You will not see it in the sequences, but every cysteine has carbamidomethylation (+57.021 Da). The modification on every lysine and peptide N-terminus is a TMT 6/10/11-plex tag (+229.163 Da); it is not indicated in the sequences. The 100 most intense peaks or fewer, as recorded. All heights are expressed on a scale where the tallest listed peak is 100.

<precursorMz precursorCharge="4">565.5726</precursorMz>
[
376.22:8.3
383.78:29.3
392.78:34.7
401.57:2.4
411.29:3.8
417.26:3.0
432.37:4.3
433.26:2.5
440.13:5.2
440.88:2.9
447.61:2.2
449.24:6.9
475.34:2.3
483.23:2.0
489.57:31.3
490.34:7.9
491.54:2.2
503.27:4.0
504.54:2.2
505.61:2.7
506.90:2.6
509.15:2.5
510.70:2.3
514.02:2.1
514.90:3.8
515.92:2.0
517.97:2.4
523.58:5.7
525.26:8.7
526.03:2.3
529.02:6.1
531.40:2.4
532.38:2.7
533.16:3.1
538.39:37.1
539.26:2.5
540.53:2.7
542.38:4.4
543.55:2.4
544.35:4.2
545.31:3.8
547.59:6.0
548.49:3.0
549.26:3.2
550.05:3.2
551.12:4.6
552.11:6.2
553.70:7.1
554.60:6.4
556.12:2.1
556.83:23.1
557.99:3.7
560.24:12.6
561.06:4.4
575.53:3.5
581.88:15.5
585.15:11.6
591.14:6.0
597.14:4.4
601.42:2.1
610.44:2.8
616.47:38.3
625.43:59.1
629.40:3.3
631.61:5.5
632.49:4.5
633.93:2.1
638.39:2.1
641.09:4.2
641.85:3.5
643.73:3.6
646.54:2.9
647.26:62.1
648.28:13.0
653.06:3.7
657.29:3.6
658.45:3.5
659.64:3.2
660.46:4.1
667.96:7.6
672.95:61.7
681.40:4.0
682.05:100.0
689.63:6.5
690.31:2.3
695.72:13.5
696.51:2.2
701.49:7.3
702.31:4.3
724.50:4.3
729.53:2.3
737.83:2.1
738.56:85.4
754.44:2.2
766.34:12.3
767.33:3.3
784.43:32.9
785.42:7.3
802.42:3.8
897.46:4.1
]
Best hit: KFEDALSLIHSAWQR
Confidence: near certain
PTMs: only the fixed ones
Calculated mass: 2258.2577 Da
Error: +1.6 ppm
Cleavages seen: 8 of 14
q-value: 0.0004
Taxon: Homo sapiens
Residues the ladder does not order: K1-A5, A12-Q14
Fragment assignments:
y6++: 392.78
b5++: 525.26
b10+++: 538.39
y4: 560.24
y4 M+1: 561.06
b6++: 581.88
b7-H2O++: 616.47
b7++: 625.43
y5: 647.26
y5 M+1: 648.28
b8-H2O++: 672.95
b8++: 682.05
b14+++: 695.72
b9++: 738.56
y6-H2O: 766.34
y6: 784.43
y6 M+1: 785.42
y7: 897.46

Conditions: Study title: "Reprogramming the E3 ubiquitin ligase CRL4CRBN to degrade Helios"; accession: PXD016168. The biological material was derived from Homo sapiens. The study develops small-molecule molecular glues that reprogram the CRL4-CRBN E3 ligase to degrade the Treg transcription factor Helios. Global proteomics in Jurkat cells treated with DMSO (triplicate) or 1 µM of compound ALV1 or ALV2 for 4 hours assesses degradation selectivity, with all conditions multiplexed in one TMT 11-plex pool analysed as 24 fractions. Recorded for this sample: run type: fraction series; strain: Jurkat; material: cells; health: T-cell acute lymphoblastic leukemia cell line; time: 4 hours; tmt channels: vehicle (DMSO) x3, ALV1 1 µM, ALV2 1 µM; fraction: 4. Proteins were subjected to digestion with trypsin. Fragment spectra were generated by CID and measured on Orbitrap Fusion Lumos. Low-resolution MS/MS; allow 0.5 m/z on fragment masses.